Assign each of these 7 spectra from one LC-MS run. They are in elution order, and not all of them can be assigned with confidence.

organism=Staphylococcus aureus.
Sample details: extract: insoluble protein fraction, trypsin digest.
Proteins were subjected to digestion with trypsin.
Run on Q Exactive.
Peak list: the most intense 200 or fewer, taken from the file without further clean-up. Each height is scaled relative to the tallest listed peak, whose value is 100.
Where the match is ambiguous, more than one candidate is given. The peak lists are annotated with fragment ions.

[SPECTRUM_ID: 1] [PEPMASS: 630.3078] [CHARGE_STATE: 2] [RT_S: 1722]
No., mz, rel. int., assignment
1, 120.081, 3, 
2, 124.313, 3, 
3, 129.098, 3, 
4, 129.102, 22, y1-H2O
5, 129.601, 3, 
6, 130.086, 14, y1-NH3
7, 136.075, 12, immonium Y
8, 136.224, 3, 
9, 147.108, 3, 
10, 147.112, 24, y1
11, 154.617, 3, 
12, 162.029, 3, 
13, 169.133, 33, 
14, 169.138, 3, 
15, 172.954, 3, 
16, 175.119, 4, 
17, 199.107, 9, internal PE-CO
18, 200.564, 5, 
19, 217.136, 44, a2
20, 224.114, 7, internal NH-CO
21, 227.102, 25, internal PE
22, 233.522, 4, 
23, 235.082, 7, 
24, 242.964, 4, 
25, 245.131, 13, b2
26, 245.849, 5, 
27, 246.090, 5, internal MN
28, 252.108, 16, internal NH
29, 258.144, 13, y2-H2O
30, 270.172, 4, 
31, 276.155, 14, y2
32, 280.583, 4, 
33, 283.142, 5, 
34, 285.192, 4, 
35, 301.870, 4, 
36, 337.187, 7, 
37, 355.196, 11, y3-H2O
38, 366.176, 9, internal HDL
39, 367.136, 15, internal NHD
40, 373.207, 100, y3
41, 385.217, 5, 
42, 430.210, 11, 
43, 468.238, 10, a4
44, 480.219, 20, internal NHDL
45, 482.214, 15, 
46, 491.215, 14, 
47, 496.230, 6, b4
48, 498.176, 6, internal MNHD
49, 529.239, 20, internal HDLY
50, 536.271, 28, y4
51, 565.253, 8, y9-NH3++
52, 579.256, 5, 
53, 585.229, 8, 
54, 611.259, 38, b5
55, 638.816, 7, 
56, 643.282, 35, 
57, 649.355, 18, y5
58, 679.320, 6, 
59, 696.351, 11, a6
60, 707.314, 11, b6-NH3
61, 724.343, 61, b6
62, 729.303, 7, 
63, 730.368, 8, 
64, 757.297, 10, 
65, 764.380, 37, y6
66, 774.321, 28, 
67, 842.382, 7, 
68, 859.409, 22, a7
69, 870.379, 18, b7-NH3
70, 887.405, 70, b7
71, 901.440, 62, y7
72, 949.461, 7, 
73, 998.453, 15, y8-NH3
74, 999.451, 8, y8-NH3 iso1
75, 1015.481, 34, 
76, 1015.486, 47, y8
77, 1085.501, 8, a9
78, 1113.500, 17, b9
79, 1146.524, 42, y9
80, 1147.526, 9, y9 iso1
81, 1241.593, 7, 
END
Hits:
#1 LMNHDLYPEK (confidence 0.99)
Calculated mass: 1258.6016 Da
Error: -0.4 ppm
Species: Staphylococcus aureus

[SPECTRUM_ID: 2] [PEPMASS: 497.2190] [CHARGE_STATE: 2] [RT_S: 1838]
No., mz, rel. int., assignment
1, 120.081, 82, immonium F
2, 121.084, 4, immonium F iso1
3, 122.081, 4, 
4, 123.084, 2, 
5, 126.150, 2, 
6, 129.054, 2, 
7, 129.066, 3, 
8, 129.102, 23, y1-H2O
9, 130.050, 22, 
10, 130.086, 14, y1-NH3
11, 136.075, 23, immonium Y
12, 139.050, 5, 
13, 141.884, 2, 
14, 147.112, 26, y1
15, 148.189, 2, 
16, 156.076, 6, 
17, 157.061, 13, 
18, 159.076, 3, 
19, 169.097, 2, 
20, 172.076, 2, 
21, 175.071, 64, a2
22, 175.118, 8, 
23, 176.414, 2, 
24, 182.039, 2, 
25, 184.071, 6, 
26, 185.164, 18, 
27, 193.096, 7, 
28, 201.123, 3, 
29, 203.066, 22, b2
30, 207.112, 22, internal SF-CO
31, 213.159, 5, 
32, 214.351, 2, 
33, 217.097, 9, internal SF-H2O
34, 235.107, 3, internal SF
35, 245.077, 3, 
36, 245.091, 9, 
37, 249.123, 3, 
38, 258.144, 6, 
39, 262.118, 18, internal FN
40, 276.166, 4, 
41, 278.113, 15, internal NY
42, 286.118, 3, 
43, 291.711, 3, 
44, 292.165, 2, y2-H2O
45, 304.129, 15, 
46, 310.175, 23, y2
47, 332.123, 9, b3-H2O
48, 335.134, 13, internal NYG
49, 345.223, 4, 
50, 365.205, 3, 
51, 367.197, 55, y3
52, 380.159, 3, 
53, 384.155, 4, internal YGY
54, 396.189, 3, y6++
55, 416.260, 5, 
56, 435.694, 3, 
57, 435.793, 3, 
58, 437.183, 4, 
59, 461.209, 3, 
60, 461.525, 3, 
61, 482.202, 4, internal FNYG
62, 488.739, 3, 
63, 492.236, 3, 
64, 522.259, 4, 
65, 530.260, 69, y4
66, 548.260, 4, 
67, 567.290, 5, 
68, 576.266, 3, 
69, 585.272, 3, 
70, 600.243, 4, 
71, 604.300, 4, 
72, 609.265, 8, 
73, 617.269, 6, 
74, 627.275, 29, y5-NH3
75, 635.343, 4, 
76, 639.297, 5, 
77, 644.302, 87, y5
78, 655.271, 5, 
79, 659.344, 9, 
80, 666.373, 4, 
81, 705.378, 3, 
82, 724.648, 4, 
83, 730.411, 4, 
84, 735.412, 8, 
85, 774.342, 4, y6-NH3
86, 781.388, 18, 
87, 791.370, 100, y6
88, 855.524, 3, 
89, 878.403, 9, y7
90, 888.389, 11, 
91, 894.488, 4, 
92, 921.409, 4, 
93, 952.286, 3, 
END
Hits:
#1 DSFNYGYK (confidence 0.99)
Calculated mass: 992.4240 Da
Error: -0.5 ppm
Species: Staphylococcus aureus

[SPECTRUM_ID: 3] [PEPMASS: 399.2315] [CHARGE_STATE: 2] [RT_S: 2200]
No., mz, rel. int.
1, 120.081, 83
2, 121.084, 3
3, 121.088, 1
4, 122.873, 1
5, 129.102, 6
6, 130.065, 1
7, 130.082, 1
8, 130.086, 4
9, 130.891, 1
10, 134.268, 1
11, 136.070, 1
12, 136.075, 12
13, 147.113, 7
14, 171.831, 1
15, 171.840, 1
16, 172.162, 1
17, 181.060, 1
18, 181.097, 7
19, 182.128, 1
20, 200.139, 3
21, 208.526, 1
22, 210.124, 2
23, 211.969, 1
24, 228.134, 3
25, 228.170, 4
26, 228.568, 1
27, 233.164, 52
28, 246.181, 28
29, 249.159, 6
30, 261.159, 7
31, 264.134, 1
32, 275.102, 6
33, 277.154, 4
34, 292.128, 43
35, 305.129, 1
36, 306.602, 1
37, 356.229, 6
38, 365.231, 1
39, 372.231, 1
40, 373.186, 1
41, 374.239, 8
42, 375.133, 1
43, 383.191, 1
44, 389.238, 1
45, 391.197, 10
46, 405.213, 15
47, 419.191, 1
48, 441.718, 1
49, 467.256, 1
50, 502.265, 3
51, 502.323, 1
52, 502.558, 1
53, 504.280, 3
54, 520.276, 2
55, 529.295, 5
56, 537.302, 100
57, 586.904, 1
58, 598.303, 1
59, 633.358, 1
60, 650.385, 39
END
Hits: no reliable match

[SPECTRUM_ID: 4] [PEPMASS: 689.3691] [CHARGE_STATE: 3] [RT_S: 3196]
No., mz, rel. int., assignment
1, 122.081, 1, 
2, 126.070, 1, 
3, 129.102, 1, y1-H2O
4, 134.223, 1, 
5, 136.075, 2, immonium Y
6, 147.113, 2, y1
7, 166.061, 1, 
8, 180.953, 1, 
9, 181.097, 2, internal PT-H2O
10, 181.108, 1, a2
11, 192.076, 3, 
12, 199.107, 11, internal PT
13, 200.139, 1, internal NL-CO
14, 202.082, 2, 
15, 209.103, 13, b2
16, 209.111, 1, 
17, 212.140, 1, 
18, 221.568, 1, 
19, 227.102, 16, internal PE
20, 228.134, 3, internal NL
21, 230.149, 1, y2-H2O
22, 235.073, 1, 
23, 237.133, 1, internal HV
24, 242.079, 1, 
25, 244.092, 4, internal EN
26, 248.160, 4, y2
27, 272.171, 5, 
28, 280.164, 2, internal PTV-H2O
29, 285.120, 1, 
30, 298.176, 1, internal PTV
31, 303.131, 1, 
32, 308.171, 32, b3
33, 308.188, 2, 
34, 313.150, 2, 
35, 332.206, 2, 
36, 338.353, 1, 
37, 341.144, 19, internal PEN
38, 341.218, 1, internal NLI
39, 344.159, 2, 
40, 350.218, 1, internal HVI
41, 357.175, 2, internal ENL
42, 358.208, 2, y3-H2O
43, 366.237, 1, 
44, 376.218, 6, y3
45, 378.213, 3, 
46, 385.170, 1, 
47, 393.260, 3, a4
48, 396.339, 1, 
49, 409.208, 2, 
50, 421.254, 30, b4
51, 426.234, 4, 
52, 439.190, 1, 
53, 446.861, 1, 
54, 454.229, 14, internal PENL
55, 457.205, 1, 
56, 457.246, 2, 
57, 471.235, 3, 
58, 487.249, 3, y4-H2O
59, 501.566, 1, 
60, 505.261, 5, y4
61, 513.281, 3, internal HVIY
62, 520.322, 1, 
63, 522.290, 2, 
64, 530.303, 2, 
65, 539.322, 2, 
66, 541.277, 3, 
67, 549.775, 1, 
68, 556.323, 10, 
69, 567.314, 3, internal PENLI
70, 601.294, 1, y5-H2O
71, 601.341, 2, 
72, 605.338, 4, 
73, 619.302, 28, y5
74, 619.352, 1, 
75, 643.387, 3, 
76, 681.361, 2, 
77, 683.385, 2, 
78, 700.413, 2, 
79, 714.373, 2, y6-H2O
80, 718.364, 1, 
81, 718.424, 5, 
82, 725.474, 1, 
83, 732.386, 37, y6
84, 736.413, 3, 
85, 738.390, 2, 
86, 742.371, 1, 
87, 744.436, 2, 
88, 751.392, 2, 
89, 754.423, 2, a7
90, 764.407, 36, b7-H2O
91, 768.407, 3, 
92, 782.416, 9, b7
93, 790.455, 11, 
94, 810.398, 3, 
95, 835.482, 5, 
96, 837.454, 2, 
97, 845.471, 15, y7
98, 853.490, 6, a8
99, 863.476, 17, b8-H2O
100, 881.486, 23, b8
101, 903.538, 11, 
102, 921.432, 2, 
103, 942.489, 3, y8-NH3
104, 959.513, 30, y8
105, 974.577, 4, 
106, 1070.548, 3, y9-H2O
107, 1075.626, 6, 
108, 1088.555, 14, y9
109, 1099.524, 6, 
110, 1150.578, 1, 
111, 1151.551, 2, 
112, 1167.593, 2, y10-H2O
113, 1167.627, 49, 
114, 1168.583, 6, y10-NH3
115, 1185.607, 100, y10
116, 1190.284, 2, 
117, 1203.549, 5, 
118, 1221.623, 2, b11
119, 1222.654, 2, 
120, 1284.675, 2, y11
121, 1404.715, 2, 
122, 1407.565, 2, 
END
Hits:
#1 AHVIYPTVPENLINEQTK (confidence 0.99)
Calculated mass: 2065.0844 Da
Error: +0.5 ppm
Looks chimeric with: SNTTAIFINQIR, charge 2, m/z 689.38; its peaks: b2 202.082, b3 303.131, y4 530.303, y5 643.387, y6 790.455, y7 903.538, y8 974.577, y9 1075.626

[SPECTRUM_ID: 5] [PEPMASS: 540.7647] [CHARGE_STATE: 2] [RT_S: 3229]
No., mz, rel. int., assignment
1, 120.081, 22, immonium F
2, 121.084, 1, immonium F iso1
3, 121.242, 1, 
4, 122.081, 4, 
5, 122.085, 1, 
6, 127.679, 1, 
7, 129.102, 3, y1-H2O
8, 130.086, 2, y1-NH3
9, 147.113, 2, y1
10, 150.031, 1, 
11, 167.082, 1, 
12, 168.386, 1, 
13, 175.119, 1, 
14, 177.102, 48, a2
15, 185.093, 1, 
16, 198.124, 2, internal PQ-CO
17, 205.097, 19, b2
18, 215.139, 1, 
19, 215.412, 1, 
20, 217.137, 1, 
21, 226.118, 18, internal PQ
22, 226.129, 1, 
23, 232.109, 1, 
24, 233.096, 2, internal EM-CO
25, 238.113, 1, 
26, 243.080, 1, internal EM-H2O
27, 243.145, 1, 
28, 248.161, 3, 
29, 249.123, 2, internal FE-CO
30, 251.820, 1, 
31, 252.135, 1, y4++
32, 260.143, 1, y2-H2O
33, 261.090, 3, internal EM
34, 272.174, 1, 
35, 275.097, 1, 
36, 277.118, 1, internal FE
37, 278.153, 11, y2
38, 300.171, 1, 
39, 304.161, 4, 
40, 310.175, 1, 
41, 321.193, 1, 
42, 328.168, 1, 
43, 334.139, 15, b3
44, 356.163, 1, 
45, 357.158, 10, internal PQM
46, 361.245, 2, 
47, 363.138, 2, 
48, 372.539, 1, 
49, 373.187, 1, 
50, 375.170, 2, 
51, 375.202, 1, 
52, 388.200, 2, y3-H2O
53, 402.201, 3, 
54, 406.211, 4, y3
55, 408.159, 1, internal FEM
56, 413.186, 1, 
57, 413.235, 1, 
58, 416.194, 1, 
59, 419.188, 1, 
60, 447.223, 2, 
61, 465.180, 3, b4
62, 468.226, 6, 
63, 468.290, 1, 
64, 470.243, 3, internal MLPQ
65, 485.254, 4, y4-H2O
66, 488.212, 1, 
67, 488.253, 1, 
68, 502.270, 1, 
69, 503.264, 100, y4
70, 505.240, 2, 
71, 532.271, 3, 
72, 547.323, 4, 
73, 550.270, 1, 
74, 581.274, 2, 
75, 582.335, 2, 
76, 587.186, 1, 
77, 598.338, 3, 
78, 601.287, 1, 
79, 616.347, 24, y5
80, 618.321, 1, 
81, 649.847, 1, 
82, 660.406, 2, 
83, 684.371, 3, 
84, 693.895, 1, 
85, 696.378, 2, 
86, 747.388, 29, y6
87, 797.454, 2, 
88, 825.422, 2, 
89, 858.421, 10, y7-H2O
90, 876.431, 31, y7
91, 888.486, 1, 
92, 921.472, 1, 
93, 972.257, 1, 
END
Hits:
#1 GFEMLPQMK (confidence 0.99)
Calculated mass: 1079.5144 Da
Error: +0.4 ppm
Species: Staphylococcus aureus

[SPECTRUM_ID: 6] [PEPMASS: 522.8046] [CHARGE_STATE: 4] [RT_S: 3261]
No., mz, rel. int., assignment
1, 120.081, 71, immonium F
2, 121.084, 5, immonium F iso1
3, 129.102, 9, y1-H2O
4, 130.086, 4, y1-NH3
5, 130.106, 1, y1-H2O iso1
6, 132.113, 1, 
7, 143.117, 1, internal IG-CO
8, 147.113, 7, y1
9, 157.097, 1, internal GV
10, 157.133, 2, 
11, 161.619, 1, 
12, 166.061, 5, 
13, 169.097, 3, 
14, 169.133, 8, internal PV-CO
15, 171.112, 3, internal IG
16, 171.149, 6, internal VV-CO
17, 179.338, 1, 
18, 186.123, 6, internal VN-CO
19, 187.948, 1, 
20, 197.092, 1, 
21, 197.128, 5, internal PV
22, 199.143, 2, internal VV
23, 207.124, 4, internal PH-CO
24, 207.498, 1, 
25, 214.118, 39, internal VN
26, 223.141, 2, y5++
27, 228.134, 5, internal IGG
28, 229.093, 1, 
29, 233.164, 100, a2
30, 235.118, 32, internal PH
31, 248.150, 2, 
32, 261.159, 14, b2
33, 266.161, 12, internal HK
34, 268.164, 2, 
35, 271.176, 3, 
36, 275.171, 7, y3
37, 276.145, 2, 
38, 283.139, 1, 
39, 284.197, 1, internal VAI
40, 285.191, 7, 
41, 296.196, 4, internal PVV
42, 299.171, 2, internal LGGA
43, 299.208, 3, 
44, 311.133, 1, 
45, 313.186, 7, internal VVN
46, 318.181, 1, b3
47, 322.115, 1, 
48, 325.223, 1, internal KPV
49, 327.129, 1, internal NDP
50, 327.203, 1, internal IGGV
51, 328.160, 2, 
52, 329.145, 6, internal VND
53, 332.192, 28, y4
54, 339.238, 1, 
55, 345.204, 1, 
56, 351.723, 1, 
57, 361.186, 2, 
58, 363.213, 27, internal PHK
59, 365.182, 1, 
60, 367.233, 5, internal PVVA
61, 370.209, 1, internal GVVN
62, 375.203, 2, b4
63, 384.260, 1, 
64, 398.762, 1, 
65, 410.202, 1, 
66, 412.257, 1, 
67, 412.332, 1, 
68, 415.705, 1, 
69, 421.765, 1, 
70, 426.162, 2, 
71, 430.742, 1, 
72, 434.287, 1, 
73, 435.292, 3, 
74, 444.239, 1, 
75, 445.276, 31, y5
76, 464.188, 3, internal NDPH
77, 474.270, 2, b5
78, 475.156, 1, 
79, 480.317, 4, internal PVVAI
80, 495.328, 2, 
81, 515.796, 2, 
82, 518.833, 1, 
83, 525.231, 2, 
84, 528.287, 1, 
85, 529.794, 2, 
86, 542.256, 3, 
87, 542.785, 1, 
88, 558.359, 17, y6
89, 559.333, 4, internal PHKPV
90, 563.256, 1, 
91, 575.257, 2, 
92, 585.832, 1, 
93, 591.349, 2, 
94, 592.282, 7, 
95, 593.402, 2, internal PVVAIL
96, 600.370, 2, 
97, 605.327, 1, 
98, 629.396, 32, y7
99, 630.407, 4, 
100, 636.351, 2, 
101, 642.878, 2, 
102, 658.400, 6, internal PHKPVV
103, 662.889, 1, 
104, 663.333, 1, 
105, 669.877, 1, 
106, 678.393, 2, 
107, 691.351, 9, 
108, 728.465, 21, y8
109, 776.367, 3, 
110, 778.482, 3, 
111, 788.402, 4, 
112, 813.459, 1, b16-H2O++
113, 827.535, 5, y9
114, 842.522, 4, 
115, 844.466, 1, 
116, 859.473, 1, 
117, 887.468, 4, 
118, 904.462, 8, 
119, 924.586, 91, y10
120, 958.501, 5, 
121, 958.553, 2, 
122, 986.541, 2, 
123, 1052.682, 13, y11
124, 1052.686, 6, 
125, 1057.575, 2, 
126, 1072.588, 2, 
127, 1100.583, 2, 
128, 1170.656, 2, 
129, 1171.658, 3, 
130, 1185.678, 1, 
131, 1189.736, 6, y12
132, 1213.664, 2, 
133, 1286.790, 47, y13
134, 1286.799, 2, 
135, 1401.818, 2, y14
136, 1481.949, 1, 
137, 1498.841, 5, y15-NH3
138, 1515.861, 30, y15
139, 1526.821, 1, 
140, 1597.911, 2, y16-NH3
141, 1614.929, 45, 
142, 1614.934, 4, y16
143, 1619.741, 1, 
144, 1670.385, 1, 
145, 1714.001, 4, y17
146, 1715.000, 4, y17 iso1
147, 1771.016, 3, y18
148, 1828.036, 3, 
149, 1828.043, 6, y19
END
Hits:
#1 FIGGVVNDPHKPVVAILGGAK (confidence 0.99)
Calculated mass: 2087.1891 Da
Error: +0.1 ppm

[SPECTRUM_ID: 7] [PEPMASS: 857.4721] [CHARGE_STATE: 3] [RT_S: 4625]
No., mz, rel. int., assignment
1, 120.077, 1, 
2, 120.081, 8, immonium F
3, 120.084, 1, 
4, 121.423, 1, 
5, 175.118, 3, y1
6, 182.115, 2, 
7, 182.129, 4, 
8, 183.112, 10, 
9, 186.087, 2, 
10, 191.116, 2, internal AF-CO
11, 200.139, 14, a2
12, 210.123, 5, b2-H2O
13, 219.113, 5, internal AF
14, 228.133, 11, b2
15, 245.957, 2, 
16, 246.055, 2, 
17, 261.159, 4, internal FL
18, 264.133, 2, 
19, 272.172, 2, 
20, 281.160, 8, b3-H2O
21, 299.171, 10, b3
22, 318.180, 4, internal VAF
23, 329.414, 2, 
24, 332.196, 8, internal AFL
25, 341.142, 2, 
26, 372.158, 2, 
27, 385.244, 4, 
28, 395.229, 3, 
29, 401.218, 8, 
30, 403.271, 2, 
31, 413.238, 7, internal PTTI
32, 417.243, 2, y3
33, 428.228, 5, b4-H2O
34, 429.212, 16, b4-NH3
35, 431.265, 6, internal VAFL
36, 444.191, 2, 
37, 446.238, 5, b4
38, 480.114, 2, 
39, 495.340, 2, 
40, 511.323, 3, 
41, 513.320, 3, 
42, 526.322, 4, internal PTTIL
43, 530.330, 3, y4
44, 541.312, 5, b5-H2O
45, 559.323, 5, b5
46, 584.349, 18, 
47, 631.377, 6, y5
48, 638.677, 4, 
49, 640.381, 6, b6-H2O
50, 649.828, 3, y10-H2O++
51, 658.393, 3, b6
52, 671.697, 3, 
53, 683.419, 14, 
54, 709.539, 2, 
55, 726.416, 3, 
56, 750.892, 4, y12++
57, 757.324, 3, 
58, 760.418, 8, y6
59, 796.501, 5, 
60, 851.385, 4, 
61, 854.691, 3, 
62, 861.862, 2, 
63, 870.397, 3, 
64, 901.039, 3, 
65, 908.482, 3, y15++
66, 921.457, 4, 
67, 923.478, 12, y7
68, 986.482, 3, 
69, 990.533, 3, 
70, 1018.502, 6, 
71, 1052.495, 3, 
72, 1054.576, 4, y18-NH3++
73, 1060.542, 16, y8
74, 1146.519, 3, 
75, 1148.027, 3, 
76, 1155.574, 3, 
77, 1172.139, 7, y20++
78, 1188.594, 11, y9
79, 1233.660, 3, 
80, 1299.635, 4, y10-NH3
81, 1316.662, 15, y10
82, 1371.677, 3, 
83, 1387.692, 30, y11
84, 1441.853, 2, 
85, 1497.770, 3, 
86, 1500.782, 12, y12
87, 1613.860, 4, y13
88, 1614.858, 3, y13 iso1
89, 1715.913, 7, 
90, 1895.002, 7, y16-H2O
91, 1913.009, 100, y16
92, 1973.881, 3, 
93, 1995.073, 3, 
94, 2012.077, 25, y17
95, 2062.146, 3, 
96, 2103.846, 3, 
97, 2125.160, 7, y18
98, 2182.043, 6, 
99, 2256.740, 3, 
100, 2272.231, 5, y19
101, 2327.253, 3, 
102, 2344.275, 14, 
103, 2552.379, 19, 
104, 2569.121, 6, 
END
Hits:
#1 QVAFLVPTTILAQQHYETLIER (confidence 0.99)
Calculated mass: 2569.3904 Da
Error: +1.6 ppm
Species: Staphylococcus aureus